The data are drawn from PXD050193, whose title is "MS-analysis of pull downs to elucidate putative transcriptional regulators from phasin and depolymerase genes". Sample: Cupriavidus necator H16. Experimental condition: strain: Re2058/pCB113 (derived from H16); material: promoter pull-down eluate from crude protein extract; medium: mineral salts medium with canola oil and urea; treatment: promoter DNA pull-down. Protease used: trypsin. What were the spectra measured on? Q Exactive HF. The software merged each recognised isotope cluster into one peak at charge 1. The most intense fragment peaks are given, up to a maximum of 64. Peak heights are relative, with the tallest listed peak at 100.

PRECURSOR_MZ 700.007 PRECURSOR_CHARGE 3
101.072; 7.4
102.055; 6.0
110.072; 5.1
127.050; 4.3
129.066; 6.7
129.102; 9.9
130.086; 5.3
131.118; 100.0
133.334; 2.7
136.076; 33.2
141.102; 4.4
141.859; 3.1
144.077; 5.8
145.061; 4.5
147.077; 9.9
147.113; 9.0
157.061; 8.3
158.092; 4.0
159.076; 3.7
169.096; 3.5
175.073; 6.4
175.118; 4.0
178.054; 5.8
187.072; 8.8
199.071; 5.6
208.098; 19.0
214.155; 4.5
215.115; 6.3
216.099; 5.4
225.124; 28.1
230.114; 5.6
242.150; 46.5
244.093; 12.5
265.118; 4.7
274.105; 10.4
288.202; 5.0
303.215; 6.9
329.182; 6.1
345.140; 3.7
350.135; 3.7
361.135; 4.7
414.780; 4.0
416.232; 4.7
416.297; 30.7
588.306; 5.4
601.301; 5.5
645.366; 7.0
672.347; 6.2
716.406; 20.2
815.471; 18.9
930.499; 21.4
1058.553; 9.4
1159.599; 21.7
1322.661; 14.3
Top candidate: LQSSSSGEYTQDVANDIRK [firm]
Molecular formula: C86H140N26O35 | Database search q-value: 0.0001 | Species: Cupriavidus necator | Stretches of unproven order: L1-Q2, S4-E8, N15-D16
Labelled peaks:
101.07 Q immonium
102.06 E immonium
127.05 internal SG-18
129.10 y1-18
130.09 y1-17
136.08 Y immonium
145.06 internal SG
147.08 internal SS-28
147.11 y1
157.06 internal SS-18
159.08 internal GE-28
175.07 internal SS
187.07 internal GE
214.16 a2
216.10 internal QS
225.12 b2-17
230.11 internal TQ
242.15 b2
244.09 internal QD
265.12 internal YT
274.11 internal SGE
303.22 y2
329.18 b3
345.14 internal TQD
350.14 internal GEY
361.14 internal SSGE
416.30 y3
645.37 y5
716.41 y6
815.47 y7
930.50 y8
1058.55 y9
1159.60 y10
1322.66 y11